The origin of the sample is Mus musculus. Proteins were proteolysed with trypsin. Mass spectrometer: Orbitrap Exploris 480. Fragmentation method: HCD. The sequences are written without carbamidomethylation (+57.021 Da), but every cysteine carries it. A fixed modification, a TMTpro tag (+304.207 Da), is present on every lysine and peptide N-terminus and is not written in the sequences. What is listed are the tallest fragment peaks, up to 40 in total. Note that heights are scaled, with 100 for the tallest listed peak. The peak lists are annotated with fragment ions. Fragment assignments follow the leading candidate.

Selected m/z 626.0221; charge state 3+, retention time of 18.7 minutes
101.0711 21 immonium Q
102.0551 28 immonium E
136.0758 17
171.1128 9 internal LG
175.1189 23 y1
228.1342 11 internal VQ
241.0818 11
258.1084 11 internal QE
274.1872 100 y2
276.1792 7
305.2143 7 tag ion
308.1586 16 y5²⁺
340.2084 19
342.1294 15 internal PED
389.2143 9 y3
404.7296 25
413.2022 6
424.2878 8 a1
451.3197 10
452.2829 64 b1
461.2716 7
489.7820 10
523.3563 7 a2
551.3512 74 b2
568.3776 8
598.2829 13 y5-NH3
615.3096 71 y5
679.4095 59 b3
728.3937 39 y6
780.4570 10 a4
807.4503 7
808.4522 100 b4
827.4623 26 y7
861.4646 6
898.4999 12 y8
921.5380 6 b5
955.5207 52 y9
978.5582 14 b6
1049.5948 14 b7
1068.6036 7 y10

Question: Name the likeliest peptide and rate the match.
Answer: FVQELGAVLPEDVR (secure, 99%)

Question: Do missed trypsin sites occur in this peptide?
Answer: None.